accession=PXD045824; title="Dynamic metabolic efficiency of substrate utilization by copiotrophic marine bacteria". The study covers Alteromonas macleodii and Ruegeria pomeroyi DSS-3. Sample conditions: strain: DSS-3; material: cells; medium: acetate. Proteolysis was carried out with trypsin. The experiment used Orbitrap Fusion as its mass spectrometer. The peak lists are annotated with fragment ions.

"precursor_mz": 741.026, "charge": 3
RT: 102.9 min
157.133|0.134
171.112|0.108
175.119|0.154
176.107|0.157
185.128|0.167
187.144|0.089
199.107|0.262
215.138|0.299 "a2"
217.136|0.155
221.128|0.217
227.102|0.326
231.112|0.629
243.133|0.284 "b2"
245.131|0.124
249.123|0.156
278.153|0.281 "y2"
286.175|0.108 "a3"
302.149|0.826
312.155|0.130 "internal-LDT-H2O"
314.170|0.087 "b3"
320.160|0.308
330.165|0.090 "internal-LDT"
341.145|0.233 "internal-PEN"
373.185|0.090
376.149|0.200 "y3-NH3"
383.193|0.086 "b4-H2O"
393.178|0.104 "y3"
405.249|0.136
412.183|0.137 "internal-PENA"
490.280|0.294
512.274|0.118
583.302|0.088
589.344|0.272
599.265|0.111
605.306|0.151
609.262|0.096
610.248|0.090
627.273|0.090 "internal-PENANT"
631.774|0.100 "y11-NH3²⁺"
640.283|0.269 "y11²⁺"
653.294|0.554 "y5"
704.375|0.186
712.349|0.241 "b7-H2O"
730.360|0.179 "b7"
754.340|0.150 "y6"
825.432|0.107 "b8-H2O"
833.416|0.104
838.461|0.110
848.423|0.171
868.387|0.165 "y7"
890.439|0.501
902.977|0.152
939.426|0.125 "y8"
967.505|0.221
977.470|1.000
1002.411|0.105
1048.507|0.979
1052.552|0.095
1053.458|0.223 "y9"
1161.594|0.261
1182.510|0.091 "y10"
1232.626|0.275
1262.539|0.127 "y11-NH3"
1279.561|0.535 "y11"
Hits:
1) IEASLDTLVPENANTPYDMK: 0.99
Molecular formula: C96H153N23O35S; Theoretical neutral mass: 2220.0620 Da; Matched intensity: 35%; Bonds covered: 12 of 19; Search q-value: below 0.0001; Organism: Ruegeria pomeroyi
Another precursor seems to contribute: FTALASGEVDMLAR (2+, m/z 740.87): y1 175.119, b2 249.123, b3 320.160, y4 490.280, y5 605.306, y6 704.375, y7 833.416, y8 890.439, y9 977.470, y10 1048.507, y11 1161.594, y12 1232.626